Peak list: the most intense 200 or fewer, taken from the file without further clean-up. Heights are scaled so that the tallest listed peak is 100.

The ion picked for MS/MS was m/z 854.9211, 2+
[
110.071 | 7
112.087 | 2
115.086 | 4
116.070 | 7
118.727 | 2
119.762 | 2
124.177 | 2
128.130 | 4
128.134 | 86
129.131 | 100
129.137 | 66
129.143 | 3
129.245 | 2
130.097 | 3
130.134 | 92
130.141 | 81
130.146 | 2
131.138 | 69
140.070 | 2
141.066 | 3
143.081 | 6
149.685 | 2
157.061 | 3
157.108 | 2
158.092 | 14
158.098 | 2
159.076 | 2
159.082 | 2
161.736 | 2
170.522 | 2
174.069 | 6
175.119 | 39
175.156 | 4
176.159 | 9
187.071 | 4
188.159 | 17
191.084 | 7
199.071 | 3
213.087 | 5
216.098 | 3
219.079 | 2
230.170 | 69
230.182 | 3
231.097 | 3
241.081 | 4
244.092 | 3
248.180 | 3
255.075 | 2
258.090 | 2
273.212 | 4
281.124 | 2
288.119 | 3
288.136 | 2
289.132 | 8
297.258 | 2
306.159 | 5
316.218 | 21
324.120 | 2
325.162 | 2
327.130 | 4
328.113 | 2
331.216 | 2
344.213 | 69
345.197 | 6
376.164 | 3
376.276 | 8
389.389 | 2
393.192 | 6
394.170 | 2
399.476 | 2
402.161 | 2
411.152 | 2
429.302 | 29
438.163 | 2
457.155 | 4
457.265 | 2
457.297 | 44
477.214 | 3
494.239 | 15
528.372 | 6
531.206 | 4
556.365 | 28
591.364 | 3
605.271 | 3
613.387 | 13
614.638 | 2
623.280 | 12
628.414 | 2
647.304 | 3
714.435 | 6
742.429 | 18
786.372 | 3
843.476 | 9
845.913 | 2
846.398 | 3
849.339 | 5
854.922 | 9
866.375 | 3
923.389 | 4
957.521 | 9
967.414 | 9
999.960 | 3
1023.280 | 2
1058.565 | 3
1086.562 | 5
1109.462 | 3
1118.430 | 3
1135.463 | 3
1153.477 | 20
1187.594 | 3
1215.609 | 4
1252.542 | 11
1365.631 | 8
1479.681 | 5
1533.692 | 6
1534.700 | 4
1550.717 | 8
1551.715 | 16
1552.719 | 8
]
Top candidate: [+229.1629]-NLVGETNEETSMR (confident)
Molecular formula: C66[13C]4H118N19[15N]O27S | Neutral mass: 1707.828 Da | Order not fixed by the main ion series: none
Peak annotations: 112.087: immonium R-17; 128.130: reporter; 128.134: reporter; 129.131: reporter; 129.137: reporter; 129.143: reporter; 130.134: reporter; 130.141: reporter; 130.146: reporter; 131.138: reporter; 157.108: y1-18; 158.092: y1-17; 159.076: internal GE-28; 175.119: y1; 187.071: internal GE; 191.084: internal SM-28; 213.087: internal ET-18; 216.098: internal TN; 219.079: internal SM; 230.170: tag ion; 231.097: internal ET; 244.092: internal NE; 288.119: internal GET; 289.132: y2-17; 306.159: y2; 316.218: a1; 344.213: b1; 376.164: y3-17; 393.192: y3; 402.161: internal GETN; 429.302: a2; 457.297: b2; 477.214: y4-17; 494.239: y4; 528.372: a3; 556.365: b3; 605.271: y5-18; 613.387: b4; 623.280: y5; 714.435: a5; 742.429: b5; 843.476: b6; 845.913: precursor-18^2; 849.339: y7-17; 854.922: precursor^2; 866.375: y7; 957.521: b7; 967.414: y8; 1058.565: a8; 1086.562: b8; 1135.463: y10-18; 1153.477: y10; 1215.609: b9; 1252.542: y11; 1365.631: y12

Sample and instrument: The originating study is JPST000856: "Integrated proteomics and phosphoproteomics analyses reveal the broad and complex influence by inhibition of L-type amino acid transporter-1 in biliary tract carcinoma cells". The sample is from Homo sapiens. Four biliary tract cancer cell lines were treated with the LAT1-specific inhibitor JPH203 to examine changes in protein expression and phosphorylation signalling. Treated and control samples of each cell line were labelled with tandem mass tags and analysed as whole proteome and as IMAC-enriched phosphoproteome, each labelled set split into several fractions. Sample details: strain: KKU-213; material: biliary tract cancer cells; extract: whole proteome. Peptides were produced with trypsin as the protease. Which instrument? Q Exactive.